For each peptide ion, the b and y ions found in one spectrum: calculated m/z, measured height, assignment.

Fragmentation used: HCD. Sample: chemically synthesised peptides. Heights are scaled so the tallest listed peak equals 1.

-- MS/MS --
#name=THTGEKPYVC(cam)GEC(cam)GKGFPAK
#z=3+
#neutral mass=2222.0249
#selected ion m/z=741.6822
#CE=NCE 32
m/e	I(rel)	annotation
147.113	0.160	y1
218.150	0.040	y2
239.114	1.000	b2
315.203	0.430	y3
340.162	0.180	b3
507.256	0.060	b9 2+
519.293	0.110	y5
526.226	0.110	b5
605.771	0.070	y11 2+
654.321	0.170	b6
785.363	0.200	y14 2+
849.411	0.090	y15 2+
864.440	0.090	y8
942.443	0.140	y17 2+
992.966	0.310	y18 2+
993.482	0.630	y9
1050.504	0.160	y10
1210.534	0.200	y11
1309.603	0.090	y12
1569.719	0.110	y14

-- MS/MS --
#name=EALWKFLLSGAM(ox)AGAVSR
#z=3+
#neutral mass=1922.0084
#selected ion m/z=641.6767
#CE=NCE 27
m/e	I(rel)	annotation
175.119	0.050	y1
201.087	0.180	b2
262.151	0.130	y2
280.661	0.030	y6 2+
314.171	0.100	b3
354.179	0.390	y7 2+
361.219	0.160	y3
389.697	0.140	y8 2+
418.208	0.110	y9 2+
432.257	0.160	y4
461.724	0.350	y10 2+
489.278	1.000	y5
500.250	0.080	b4
501.295	0.010	b8 2+
518.266	0.110	y11 2+
544.811	0.010	b9 2+
560.315	0.990	y6
573.321	0.070	b10 2+
574.808	0.020	y12 2+
608.840	0.110	b11 2+
628.345	0.020	b5
648.342	0.020	y13 2+
682.358	0.070	b12 2+
707.350	0.530	y7
712.390	0.170	y14 2+
717.876	0.020	b13 2+
746.387	0.020	b14 2+
775.414	0.040	b6
778.388	0.100	y8
805.430	0.230	y15 2+
835.409	0.200	y9
861.972	0.140	y16 2+
888.498	0.200	b7
897.490	0.020	y17 2+
922.441	0.330	y10
1001.582	0.170	b8
1035.525	0.060	y11
1088.614	0.080	b9
1145.635	0.050	b10
1148.609	0.020	y12
1216.672	0.110	b11
1295.678	0.020	y13

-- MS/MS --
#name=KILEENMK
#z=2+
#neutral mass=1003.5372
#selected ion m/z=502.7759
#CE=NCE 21
m/e	I(rel)	annotation
147.113	0.115	y1
242.186	0.164	b2
278.153	0.033	y2
355.270	0.049	b3
392.196	0.049	y3
438.728	0.016	y7 2+
484.313	0.049	b4
521.239	0.115	y4
613.356	0.033	b5
650.281	0.164	y5
727.398	0.033	b6
763.365	1.000	y6
858.439	0.098	b7
876.450	0.771	y7

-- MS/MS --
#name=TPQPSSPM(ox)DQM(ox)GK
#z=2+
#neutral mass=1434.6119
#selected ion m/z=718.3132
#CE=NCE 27
m/e	I(rel)	annotation
199.108	0.130	b2
204.134	0.087	y2
327.166	0.174	b3
419.675	0.130	y7 2+
479.228	0.087	y4
555.234	0.174	y10 2+
594.255	0.087	y5
598.283	0.087	b6
619.263	0.217	y11 2+
667.789	0.304	y12 2+
838.343	0.261	y7
925.375	0.087	y8
957.398	0.043	b9
1012.407	0.087	y9
1109.460	1.000	y10
1237.519	0.087	y11

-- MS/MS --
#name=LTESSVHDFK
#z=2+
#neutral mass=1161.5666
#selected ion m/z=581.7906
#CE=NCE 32
m/e	I(rel)	annotation
147.113	0.610	y1
215.139	0.540	b2
294.181	0.700	y2
409.208	0.250	y3
410.203	0.070	y7 2+
474.725	0.090	y8 2+
525.249	0.410	y9 2+
546.267	0.490	y4
645.336	0.260	y5
732.367	0.470	y6
819.400	0.950	y7
948.442	1.000	y8
1049.490	0.950	y9

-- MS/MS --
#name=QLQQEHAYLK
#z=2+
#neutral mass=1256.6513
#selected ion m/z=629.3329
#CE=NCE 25
m/e	I(rel)	annotation
147.113	0.760	y1
242.150	0.600	b2
260.197	0.560	y2
370.208	0.310	b3
418.206	0.020	b7 2+
423.260	0.470	y3
444.732	0.060	y7 2+
494.297	0.480	y4
498.267	0.070	b4
508.762	0.420	y8 2+
556.280	0.140	b9 2+
565.304	0.430	y9 2+
627.310	0.090	b5
631.356	0.650	y5
760.399	0.530	y6
764.369	0.100	b6
835.406	0.170	b7
888.457	0.700	y7
998.469	0.220	b8
1016.516	1.000	y8
1111.553	0.250	b9
1129.600	0.090	y9

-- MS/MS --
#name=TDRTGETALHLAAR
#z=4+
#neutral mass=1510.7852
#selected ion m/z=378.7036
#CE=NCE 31
m/e	I(rel)	annotation
175.119	0.240	y1
215.642	0.010	y4 2+
217.082	0.020	b2
246.156	0.080	y2
266.130	0.010	b5 2+
284.172	0.830	y5 2+
317.193	0.540	y3
330.651	0.020	b6 2+
340.714	0.200	y6 2+
373.183	0.050	b3
376.232	0.160	y7 2+
426.756	0.200	y8 2+
430.277	1.000	y4
432.577	0.160	y12 3+
470.920	0.490	y13 3+
474.231	0.020	b4
519.788	0.020	y10 2+
531.252	0.140	b5
567.336	0.510	y5
660.295	0.110	b6
680.420	0.110	y6
751.457	0.030	y7
832.380	0.030	b8
945.464	0.010	b9

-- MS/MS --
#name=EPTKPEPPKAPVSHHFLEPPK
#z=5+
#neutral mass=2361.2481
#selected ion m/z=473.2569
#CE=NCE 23
m/e	I(rel)	annotation
147.113	0.063	y1
171.113	0.084	y3 2+
227.103	0.084	b2
244.166	0.137	y2
335.515	0.021	y8 3+
341.218	0.631	y3
364.526	0.042	y9 3+
365.710	0.032	y6 2+
397.549	0.021	y10 3+
429.900	0.084	y11 3+
434.240	0.084	y7 2+
453.579	0.053	y12 3+
456.245	0.021	b4
470.261	1.000	y4
496.277	0.021	y13 3+
502.774	0.126	b9 2+
528.628	0.263	y14 3+
538.293	0.011	b10 2+
546.285	0.432	y9 2+
560.979	0.589	y15 3+
583.345	0.042	y5
586.819	0.053	b11 2+
593.977	0.032	b16 3+
595.819	0.053	y10 2+
636.353	0.116	b12 2+
644.346	0.105	y11 2+
679.869	0.042	b13 2+
730.413	0.053	y6
739.388	0.084	b20 3+
867.472	0.042	y7

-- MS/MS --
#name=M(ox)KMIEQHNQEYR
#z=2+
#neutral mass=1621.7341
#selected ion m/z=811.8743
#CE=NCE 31
m/e	I(rel)	annotation
175.119	0.205	y1
276.138	0.282	b2
338.182	0.513	y2
407.178	0.410	b3
467.225	0.128	y3
520.262	0.154	b4
552.247	0.051	y8 2+
595.283	0.103	y4
608.789	0.154	y9 2+
649.305	0.077	b5
674.309	0.308	y10 2+
709.326	0.513	y5
738.357	0.154	y11 2+
777.363	0.051	b6
846.385	0.692	y6
914.422	0.077	b7
974.444	0.718	y7
1028.465	0.051	b8
1103.486	1.000	y8
1216.571	0.718	y9
1285.566	0.077	b10
1347.611	0.461	y10